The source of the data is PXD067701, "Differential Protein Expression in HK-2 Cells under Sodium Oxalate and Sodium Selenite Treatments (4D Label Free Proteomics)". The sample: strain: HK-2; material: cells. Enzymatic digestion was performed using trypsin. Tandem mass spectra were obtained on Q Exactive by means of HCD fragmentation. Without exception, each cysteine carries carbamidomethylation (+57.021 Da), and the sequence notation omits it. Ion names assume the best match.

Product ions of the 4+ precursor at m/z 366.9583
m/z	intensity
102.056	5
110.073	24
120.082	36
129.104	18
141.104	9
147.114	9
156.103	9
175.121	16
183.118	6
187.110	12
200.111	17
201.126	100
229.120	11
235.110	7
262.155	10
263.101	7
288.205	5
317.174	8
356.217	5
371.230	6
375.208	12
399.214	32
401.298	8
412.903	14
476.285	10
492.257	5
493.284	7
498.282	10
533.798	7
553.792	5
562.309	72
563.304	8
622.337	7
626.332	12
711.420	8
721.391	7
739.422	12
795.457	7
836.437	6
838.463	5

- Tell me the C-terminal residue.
  R = arginine.

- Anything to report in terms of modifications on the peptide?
  No, none to report.

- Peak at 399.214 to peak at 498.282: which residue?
  A residue mass of 99.068, that of valine (V), matches the observed gap of 99.068.

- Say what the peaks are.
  [(175.12, "y1"), (262.16, "y2"), (399.21, "y3"), (200.11, "y3²⁺"), (498.28, "y4"), (795.46, "y7"), (476.29, "y8²⁺"), (562.31, "y10²⁺"), (375.21, "y10³⁺"), (412.90, "y11³⁺"), (229.12, "b2"), (533.80, "b10²⁺"), (553.79, "y10-NH3²⁺"), (836.44, "b8-H2O"), (201.13, "a2"), (110.07, "imm H")]

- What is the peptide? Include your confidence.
  DILGDRPSLVHSR
Match confidence: high, 99%

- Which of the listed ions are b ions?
  b2 and b10.

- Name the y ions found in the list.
  y1, y2, y3, y4, y7, y8, y10 and y11.